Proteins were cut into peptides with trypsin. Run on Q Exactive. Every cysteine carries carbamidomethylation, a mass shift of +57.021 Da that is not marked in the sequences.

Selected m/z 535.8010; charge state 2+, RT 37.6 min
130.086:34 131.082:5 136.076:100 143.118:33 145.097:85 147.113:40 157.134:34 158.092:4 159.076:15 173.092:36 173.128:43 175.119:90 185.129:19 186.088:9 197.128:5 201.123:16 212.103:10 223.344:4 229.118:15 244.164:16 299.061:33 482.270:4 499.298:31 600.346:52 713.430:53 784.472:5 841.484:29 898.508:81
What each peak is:
145.097 → a2
157.134 → int. AI-28
158.092 → y1-17
173.092 → b2
175.119 → y1
185.129 → int. AI
186.088 → int. AGG
212.103 → b3-18
482.270 → y4-17
499.298 → y4
600.346 → y5
713.430 → y6
784.472 → y7
841.484 → y8
898.508 → y9
Top candidate: TAGGAITPNIR
ID confidence: firm
Chemical formula: C45H79N15O15
Theoretical neutral mass: 1069.5880 Da
Error: -0.5 ppm
Matched intensity: 60%
Backbone bonds with an ion: 7 of 10
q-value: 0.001
Stretches of unproven order: T1-A2, P8-I10